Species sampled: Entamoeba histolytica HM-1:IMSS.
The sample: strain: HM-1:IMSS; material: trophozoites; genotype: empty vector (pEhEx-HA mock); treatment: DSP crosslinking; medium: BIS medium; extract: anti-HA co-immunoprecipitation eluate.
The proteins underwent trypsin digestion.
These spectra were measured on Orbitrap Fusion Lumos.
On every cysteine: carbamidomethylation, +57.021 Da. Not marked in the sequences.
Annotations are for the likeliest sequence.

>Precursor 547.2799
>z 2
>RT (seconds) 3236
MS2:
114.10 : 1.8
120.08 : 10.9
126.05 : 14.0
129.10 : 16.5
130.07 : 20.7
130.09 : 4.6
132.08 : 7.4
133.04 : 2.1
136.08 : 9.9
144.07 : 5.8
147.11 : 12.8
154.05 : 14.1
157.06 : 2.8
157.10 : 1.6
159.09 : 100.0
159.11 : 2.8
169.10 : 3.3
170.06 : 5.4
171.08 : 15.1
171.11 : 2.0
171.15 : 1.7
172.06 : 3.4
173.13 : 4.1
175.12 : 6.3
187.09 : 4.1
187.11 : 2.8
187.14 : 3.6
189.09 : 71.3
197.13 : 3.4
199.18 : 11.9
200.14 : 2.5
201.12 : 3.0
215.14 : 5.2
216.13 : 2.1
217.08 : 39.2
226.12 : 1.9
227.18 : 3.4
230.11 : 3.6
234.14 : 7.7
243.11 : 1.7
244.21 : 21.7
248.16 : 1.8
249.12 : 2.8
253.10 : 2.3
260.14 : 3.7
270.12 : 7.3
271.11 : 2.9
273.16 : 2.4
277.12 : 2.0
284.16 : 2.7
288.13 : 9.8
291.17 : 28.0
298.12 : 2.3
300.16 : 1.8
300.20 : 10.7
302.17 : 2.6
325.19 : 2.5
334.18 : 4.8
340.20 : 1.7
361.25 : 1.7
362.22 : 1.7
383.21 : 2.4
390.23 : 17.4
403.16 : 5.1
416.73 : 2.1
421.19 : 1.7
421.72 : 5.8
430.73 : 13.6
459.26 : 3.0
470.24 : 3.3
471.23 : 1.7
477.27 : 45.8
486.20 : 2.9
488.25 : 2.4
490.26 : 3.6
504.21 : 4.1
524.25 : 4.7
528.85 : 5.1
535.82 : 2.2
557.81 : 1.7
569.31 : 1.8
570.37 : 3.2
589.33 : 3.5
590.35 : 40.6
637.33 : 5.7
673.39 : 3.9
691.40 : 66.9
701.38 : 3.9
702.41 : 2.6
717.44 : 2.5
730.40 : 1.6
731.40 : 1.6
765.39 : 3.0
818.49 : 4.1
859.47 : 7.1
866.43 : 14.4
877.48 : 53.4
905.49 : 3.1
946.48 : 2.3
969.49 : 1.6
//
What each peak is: {"y1 +K": 147.11, "y2 +S": 234.14, "y3 +G": 291.17, "y4 +V": 390.23, "y5 +S": 477.27, "y6 +I": 590.35, "y7 +T": 691.40, "y8 +W": 877.48, "b2 +SE": 217.08, "b3 +W": 403.16, "b4 +T": 504.21, "y1-H2O": 129.10, "y1-NH3": 130.09, "y2-H2O": 216.13, "y3-H2O": 273.16, "y5-H2O": 459.26, "y7-H2O": 673.39, "y8-H2O": 859.47, "y8-NH3²⁺": 430.73, "b4-H2O": 486.20, "a2": 189.09, "internal VG": 157.10, "internal SV-CO": 159.11, "internal SV-H2O": 169.10, "internal IS-CO": 173.13, "internal SV": 187.11, "internal TI-CO": 187.14, "internal TI-H2O": 197.13, "internal IS": 201.12, "internal TI": 215.14, "internal WT-CO": 260.14, "internal WT-H2O": 270.12, "internal TIS-H2O": 284.16, "internal WT": 288.13, "internal TIS": 302.17, "internal WTIS": 488.25, "imm. W": 159.09}
Suggested sequence: SEWTISVGSK
Confidence: firm
Molecular formula: C48H76N12O17; Calculated monoisotopic mass: 1092.5451 Da; Backbone bonds with an ion: 8 of 9; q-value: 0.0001; Protein: F-actin-capping protein subunit alpha (EHI_033740, C4M3N6); Position in protein: 165-174; Taxon: Entamoeba histolytica; Precursor neutral mass: 1092.545 Da; Stretches of unproven order: S1-E2